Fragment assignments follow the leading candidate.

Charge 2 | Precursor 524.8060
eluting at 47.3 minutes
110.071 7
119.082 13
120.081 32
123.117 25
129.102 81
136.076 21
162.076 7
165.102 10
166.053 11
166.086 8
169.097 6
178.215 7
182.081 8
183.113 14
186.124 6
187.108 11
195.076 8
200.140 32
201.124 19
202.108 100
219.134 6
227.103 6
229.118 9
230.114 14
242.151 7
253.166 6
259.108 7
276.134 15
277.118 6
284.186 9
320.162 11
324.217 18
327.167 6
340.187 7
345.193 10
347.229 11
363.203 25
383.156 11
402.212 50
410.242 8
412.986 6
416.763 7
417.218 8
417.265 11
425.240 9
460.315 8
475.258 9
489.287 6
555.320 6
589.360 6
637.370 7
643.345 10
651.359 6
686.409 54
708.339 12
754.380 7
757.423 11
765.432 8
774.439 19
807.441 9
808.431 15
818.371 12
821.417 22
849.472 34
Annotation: {"y2": 219.134, "y3": 347.229, "y4": 460.315, "y5": 589.360, "y6": 686.409, "y7": 849.472, "y7²⁺": 425.240, "y8²⁺": 489.287, "b2": 200.140, "b3": 363.203, "y2-H2O": 201.124, "b2-NH3": 183.113, "b3-H2O": 345.193, "int(PEI)": 340.187, "imm. Y": 136.076}
Potential peptides:
- AKYPEIKSL, confident
Modifications: none; Formula: C49H81N11O14; Calculated monoisotopic mass: 1047.5964 Da; Matched intensity: 27%; Bonds covered: 7 of 8; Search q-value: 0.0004; Stretches of unproven order: S8-L9

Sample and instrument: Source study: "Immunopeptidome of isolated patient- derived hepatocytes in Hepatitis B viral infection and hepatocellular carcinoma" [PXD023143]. Origin (species): Homo sapiens. Conditions of this sample: extract: HLA-I bound peptides (immunoprecipitation). The samples were not digested with a protease. Instrument = Orbitrap Fusion Lumos; fragmentation = HCD.